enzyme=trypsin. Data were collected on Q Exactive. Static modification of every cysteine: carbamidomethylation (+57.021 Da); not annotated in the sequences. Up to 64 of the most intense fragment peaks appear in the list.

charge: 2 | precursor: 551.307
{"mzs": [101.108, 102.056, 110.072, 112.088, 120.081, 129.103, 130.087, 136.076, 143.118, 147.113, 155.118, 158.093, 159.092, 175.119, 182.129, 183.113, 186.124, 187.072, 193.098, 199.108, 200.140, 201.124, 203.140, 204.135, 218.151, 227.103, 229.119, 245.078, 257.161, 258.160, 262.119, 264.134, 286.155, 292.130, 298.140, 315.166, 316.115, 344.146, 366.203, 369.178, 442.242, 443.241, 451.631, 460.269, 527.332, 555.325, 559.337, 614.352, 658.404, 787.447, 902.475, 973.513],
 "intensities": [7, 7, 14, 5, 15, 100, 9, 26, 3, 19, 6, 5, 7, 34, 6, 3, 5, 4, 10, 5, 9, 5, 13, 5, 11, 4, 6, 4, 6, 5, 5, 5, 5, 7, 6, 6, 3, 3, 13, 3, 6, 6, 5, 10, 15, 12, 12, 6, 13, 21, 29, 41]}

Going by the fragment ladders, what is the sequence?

The precursor is at m/z 551.307, its charge is 2+, and its neutral mass is 1100.599 Da.

The y-ion series, read from the C-terminus, with a start of 19.018 (water plus a proton):
y1 175.119: +156.101 = R
y3 460.269: +285.150 = possibly E + R, or V + W (order not shown)
y4 559.337: +99.068 = V
y5 658.404: +99.067 = V
y6 787.447: +129.043 = E
y7 902.475: +115.028 = D
y8 973.513: +71.038 = A
Step from the final y ion to the whole peptide (MH+): 128.09 = K

From a start of one proton (1.007), the b ions read from the N-terminal end:
b2 200.140: +199.133 = possibly A + K (order not shown)
b3 315.166: +115.026 = D

These singly charged ions give only part of the sequence: KADEVV<gap 285.150>R.

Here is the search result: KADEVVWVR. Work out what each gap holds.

285.150 Da is WV, whose residues add up to 285.148.
The whole peptide comes to 1100.598 Da, against 1100.599 measured.

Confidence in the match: near certain
Peaks accounted for: a1 at 101.108, immonium E at 102.056, immonium R-NH3 at 112.088, y1-NH3 at 158.093, immonium W at 159.092, y1 at 175.119, b2-H2O at 182.129, b2-NH3 at 183.113, b2 at 200.140, y2-NH3 at 257.161, b3-NH3 at 298.140, b3 at 315.166, int. ADE at 316.115, int. DEV at 344.146, y3-NH3 at 443.241, y3 at 460.269, y4 at 559.337, y5 at 658.404, y6 at 787.447, y7 at 902.475, y8 at 973.513